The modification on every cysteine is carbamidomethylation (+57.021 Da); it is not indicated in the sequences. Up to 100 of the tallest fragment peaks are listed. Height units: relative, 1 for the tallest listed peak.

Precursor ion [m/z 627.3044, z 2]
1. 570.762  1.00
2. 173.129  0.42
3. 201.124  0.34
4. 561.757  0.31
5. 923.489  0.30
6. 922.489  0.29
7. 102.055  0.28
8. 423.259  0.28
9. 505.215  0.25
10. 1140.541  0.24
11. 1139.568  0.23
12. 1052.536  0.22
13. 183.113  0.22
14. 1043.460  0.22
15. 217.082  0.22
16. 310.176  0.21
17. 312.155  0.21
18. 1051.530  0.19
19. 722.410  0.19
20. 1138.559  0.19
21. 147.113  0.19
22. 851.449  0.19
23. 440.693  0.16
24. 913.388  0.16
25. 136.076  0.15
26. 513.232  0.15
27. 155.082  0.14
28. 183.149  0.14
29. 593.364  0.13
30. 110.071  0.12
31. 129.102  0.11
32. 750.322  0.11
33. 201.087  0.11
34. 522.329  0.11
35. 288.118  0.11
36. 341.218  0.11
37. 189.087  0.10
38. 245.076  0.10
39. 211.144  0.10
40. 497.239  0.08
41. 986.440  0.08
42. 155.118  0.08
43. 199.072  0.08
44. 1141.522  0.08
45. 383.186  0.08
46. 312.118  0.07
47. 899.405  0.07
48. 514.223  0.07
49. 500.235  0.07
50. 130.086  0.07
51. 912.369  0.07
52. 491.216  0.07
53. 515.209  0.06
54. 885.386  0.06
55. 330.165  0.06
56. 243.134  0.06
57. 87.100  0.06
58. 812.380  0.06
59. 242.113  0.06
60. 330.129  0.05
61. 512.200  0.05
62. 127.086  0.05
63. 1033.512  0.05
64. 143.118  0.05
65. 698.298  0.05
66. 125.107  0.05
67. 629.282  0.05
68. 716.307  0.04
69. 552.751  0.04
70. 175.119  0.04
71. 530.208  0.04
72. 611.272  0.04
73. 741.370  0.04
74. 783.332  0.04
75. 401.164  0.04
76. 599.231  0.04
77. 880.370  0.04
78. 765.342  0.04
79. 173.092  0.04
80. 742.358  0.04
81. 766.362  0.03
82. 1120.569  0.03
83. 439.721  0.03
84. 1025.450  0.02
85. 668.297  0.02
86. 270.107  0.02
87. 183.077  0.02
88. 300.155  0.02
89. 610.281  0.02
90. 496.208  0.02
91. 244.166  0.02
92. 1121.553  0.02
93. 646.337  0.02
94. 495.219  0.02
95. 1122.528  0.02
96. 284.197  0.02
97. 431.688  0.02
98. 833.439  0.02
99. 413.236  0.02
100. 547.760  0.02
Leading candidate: IPGSSGELHDEL
Match probability: 99%
Elemental formula: C53H84N14O21 | Explained intensity: 27% | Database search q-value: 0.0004 | Precursor neutral mass: 1252.594 Da | Residues the ladder does not order: G6-L8
Ion assignments: 102.055 (Imm-E) | 110.071 (Imm-H) | 183.149 (a2) | 211.144 (b2) | 242.113 (internal PGS) | 243.134 (y2-18) | 300.155 (internal GEL) | 439.721 (b9^2+) | 495.219 (y4-18) | 497.239 (b10^2+) | 513.232 (y4) | 515.209 (internal PGSSGE) | 552.751 (b11-18^2+) | 561.757 (b11^2+) | 570.762 (y11^2+) | 610.281 (b7-18) | 741.370 (b8) | 812.380 (y7) | 899.405 (y8) | 986.440 (y9) | 1025.450 (y10-18) | 1043.460 (y10) | 1122.528 (b11)
Apparently also in the isolation window: LSEAEEAVLYK (2+, m/z 626.33): 147.113 (y1) | 201.124 (b2) | 310.176 (y2) | 330.165 (b3) | 423.259 (y3) | 522.329 (y4) | 593.364 (y5) | 722.410 (y6) | 851.449 (y7) | 922.489 (y8) | 1051.530 (y9) | 1138.559 (y10)

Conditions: This one is from Nezara viridula. Sample conditions: material: salivary glands; sex and stage: mature female; extract: soluble protein extract, trypsin digest. The proteins were cleaved with trypsin. The instrument used was Q Exactive Plus.